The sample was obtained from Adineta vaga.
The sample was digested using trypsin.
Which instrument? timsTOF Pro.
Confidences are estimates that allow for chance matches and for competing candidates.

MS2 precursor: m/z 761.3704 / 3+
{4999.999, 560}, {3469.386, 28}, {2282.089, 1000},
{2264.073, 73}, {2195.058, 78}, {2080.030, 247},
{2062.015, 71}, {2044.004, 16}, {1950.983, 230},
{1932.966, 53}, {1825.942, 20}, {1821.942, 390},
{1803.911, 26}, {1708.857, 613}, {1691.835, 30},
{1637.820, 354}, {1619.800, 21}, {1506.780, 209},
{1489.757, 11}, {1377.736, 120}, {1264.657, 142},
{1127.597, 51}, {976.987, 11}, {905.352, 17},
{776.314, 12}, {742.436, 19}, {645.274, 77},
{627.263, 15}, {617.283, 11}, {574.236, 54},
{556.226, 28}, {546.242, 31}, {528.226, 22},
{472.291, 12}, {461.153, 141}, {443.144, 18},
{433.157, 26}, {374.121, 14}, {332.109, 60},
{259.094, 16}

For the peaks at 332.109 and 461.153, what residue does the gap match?
The difference is 129.044, which corresponds to glutamate (E), residue mass 129.043.

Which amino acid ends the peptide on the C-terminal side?
Arginine, i.e. R.

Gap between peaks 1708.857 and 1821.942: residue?
With a residue mass of 113.084, leucine or isoleucine (L/I) matches the gap of 113.085.

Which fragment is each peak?
- 472.29: y4
- 742.44: y6
- 1127.60: y9
- 1264.66: y10
- 1377.74: y11
- 1506.78: y12
- 1637.82: y13
- 1708.86: y14
- 1821.94: y15
- 1950.98: y16
- 2080.03: y17
- 2195.06: y18
- 332.11: b3
- 461.15: b4
- 574.24: b5
- 645.27: b6
- 776.31: b7
- 905.35: b8
- 1489.76: y12-17
- 1619.80: y13-18
- 1691.84: y14-17
- 1932.97: y16-18
- 2062.02: y17-18
- 443.14: b4-18
- 556.23: b5-18
- 627.26: b6-18
- 433.16: a4
- 546.24: a5
- 617.28: a6
- 2282.09: parent
- 259.09: EE internal
- 374.12: DEE internal

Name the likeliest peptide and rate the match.
#1 SDEELAMEIHQQENRPSLR - 99%

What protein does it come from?
Uncharacterized protein (EDS130_LOCUS44009, A0A814W0G6, Adineta ricciae), residues 112 to 130 (other genes whose proteins hold it: 3).

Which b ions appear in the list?
b3, b4, b5, b6, b7 and b8.

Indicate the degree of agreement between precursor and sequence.
The calculated m/z equals 761.3658; accordingly, the error equals +6.0 ppm.

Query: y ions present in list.
y4, y6, y9, y10, y11, y12, y13, y14, y15, y16, y17 and y18.